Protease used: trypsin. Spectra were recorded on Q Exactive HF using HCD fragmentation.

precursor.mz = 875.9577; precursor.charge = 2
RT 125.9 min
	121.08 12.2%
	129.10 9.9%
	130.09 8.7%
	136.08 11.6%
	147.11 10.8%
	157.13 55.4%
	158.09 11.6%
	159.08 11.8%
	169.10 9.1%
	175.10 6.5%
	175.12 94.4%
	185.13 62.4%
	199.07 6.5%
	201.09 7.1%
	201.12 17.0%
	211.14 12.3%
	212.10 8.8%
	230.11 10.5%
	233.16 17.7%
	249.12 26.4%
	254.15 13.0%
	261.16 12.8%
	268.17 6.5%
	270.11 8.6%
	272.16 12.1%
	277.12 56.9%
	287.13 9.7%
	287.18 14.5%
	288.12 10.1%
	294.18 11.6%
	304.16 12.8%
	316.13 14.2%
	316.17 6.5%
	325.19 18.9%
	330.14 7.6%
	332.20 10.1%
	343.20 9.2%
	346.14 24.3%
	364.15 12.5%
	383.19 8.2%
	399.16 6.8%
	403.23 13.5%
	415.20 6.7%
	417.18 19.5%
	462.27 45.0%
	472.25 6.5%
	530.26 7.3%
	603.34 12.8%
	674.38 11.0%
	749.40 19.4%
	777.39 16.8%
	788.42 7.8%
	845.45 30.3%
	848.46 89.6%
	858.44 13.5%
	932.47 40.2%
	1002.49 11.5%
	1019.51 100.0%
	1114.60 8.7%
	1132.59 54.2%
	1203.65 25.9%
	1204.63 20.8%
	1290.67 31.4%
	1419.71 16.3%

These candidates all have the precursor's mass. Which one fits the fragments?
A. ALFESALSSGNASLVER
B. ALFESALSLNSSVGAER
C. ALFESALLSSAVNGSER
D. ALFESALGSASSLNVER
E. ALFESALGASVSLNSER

Option A, ALFESALSSGNASLVER. Looking at matched b and y ions, we get 15 for A, 10 for B, 9 for C, 10 for D and 9 for E.

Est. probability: 0.99
Peaks accounted for: 157.13: a2; 158.09: y1-NH3; 159.08: int. SA; 175.12: y1; 185.13: b2; 201.12: int. LS; 233.16: int. LF-CO; 249.12: int. FE-CO; 254.15: int. SAL-H2O; 261.16: int. LF; 270.11: int. ESA-H2O; 272.16: int. SAL; 277.12: int. FE; 287.13: y2-NH3; 288.12: int. ESA; 304.16: y2; 330.14: int. SGNA; 332.20: b3; 346.14: int. FES-H2O; 364.15: int. FES; 403.23: y3; 530.26: b5-H2O; 603.34: y5; 674.38: y6; 788.42: y7; 845.45: y8; 932.47: y9; 1002.49: y10-NH3; 1019.51: y10; 1114.60: y11-H2O; 1132.59: y11; 1203.65: y12; 1290.67: y13; 1419.71: y14